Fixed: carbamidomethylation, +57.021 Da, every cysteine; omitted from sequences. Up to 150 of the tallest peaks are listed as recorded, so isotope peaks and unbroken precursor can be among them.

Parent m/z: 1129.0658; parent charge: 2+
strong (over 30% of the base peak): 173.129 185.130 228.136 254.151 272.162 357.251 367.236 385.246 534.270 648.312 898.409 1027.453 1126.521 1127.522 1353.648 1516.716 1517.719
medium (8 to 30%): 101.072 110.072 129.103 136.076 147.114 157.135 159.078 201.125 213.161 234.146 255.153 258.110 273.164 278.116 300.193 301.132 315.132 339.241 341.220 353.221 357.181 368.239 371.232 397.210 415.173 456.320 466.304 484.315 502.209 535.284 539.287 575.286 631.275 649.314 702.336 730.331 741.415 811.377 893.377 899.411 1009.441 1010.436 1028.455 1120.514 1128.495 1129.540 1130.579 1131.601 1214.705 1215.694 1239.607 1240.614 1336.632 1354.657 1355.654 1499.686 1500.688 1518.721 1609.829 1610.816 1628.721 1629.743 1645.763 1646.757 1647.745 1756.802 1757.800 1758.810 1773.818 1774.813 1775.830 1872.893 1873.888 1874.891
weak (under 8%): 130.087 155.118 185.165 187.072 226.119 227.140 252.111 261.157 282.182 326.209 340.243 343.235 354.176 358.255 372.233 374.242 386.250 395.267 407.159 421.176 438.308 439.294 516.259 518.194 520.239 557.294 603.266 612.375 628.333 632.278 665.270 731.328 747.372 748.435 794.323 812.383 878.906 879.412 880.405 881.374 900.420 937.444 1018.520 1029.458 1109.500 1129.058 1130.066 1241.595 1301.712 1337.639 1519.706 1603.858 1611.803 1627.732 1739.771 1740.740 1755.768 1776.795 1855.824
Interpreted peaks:
m/z 147.114: y1
m/z 234.146: y2
m/z 397.210: y3
m/z 534.270: y4
m/z 648.312: y5
m/z 811.377: y6
m/z 898.409: y7
m/z 1027.453: y8
m/z 1126.521: y9
m/z 1239.607: y10
m/z 1353.648: y11
m/z 1516.716: y12
m/z 1645.763: y13
m/z 1773.818: y14
m/z 1872.893: y15
m/z 185.130: b2
m/z 272.162: b3
m/z 385.246: b4
m/z 484.315: b5
m/z 612.375: b6
m/z 741.415: b7
m/z 1018.520: b9
m/z 1131.601: b10
m/z 1609.829: b14
m/z 129.103: y1-H2O
m/z 130.087: y1-NH3
m/z 516.259: y4-H2O
m/z 1009.441: y8-H2O
m/z 1109.500: y9-NH3
m/z 1336.632: y11-NH3
m/z 1499.686: y12-NH3
m/z 1628.721: y13-NH3
m/z 1756.802: y14-NH3
m/z 878.906: y14-NH3++
m/z 254.151: b3-H2O
m/z 367.236: b4-H2O
m/z 466.304: b5-H2O
m/z 157.135: a2
m/z 357.251: a4
m/z 456.320: a5
m/z 1129.058: precursor++
m/z 159.078: internal-AS
m/z 173.129: internal-SI-CO
m/z 185.165: internal-IV-CO
m/z 201.125: internal-SI
m/z 213.161: internal-IV
m/z 228.136: internal-VQ
m/z 252.111: internal-NH
m/z 258.110: internal-QE
m/z 278.116: internal-YN
m/z 282.182: internal-SIV-H2O
m/z 300.193: internal-SIV
m/z 301.132: internal-HY
m/z 341.220: internal-IVQ
m/z 357.181: internal-VQE
m/z 371.232: internal-ASIV
m/z 407.159: internal-EYN
m/z 415.173: internal-YNH
m/z 421.176: internal-QEY
m/z 502.209: internal-SYNH
m/z 520.239: internal-VQEY
m/z 101.072: imm. Q
m/z 110.072: imm. H
m/z 136.076: imm. Y
m/z 255.153: b3-H2O isotope
m/z 273.164: b3 isotope
m/z 358.255: a4 isotope
m/z 368.239: b4-H2O isotope
m/z 372.233: internal-ASIV isotope
m/z 386.250: b4 isotope
m/z 649.314: y5 isotope
m/z 812.383: y6 isotope
m/z 879.412: y14-NH3++ isotope
m/z 899.411: y7 isotope
m/z 900.420: y7 2nd isotope
m/z 1010.436: y8-H2O isotope
m/z 1028.455: y8 isotope
m/z 1029.458: y8 2nd isotope
m/z 1127.522: y9 isotope
m/z 1240.614: y10 isotope
m/z 1337.639: y11-NH3 isotope
m/z 1354.657: y11 isotope
m/z 1355.654: y11 2nd isotope
m/z 1500.688: y12-NH3 isotope
m/z 1517.719: y12 isotope
m/z 1518.721: y12 2nd isotope
m/z 1646.757: y13 isotope
m/z 1757.800: y14-NH3 isotope
m/z 1758.810: y14-NH3 2nd isotope
m/z 1774.813: y14 isotope
m/z 1775.830: y14 2nd isotope
m/z 1873.888: y15 isotope
m/z 1874.891: y15 2nd isotope
Leading candidate: LASIVQEYNIVESYNHYSK
Est. probability: 0.99
Formula: C102H153N25O33
Monoisotopic mass: 2256.1063 Da
Mass error: +4.8 ppm
Bonds covered: 17 of 18
Species: Candida albicans

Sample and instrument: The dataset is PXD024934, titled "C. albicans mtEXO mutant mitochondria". The specimen is from Candida albicans. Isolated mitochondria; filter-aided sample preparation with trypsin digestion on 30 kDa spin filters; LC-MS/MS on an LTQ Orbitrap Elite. The sample was digested using trypsin. Acquisition details: instrument LTQ Orbitrap Elite, fragmentation HCD.